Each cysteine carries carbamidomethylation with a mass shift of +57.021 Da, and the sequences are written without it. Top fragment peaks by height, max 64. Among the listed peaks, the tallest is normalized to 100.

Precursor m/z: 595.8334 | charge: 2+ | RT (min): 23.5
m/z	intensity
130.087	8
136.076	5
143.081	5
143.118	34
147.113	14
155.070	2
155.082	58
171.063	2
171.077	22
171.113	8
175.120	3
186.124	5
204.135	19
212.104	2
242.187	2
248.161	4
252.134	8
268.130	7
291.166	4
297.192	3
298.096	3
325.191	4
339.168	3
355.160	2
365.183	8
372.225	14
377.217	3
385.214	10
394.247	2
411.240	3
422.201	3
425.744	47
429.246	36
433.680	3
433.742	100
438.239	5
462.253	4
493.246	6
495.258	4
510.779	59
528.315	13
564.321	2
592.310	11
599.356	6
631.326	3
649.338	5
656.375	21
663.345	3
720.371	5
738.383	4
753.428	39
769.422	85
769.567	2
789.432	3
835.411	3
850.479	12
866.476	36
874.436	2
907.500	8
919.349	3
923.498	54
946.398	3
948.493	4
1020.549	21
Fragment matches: 147.113: y1, 204.135: y2, 372.225: y4, 429.246: y5, 528.315: y6, 599.356: y7, 656.375: y8, 769.422: y9, 385.214: y9++, 866.476: y10, 433.742: y10++, 923.498: y11, 462.253: y11++, 1020.549: y12, 510.779: y12++, 171.113: b2, 325.191: b4, 592.310: b7, 663.345: b8, 130.087: y1-NH3, 186.124: y2-H2O, 143.118: a2, 297.192: a4, 143.081: P[Oxidation]G-CO internal, 155.082: PG internal, 171.077: P[Oxidation]G internal, 252.134: PGP internal, 268.130: GPP[Oxidation] internal, 339.168: PP[Oxidation]GA internal, 365.183: PGPP[Oxidation] internal, 422.201: PGPP[Oxidation]G internal, 438.239: PP[Oxidation]GAV internal, 493.246: PGPP[Oxidation]GA internal, 495.258: PP[Oxidation]GAVG internal
Ranking:
  GLPGPP[Oxidation]GAVGPAGK (confidence 60%)
  GLPGP[Oxidation]PGAVGPAGK (confidence 10%)
Positional isomers that this scan does not fully resolve.
Precursor neutral mass: 1189.652 Da

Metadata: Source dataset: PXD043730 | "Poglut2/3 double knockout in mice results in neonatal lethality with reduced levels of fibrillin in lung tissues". Taxonomy: Mus musculus. Digestion of the proteins employed trypsin. The instrument in this experiment was Q Exactive; ions were fragmented by HCD.